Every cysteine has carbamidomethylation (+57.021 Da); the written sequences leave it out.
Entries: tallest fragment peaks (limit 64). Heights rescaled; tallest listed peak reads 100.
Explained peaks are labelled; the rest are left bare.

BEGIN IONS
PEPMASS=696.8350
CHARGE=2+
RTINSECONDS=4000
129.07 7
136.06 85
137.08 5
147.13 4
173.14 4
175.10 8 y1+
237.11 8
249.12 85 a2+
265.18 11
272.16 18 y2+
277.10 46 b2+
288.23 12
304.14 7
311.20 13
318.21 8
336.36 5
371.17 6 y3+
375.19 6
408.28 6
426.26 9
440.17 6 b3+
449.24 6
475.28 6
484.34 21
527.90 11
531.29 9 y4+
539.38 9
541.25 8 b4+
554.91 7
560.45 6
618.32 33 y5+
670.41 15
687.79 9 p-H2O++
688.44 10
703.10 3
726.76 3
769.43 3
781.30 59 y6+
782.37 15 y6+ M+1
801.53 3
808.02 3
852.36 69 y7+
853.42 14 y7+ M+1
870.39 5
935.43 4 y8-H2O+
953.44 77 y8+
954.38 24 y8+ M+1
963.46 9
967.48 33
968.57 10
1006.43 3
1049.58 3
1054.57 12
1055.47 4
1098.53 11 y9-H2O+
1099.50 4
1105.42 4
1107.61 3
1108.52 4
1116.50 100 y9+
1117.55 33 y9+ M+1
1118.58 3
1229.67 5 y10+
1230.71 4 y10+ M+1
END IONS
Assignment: YLYTAYSCVPR [confident]
PTMs: only the fixed ones; Chemical formula: C64H93N15O18S; Calculated monoisotopic mass: 1391.6544 Da; Share of listed intensity explained: 62%; Bonds covered: 10 of 10; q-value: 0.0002; Order taken from the database: none

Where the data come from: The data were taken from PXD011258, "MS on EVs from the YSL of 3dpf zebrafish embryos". Organism of origin: Danio rerio. The study characterises extracellular vesicles (exosomes) in zebrafish using CD63-pHluorin as a marker. EVs from cultured zebrafish fibroblasts were profiled first. Then EVs from dissociated 3 dpf embryos expressing CD63-pHluorin in the yolk syncytial layer were enriched by GFP-trap and compared with a background pull-down from non-expressing control embryos. Sample conditions: material: extracellular vesicles. The digestion used trypsin. Instrument used: LTQ Orbitrap. Fragmentation used: HCD. Fragment tolerance: 0.5 m/z.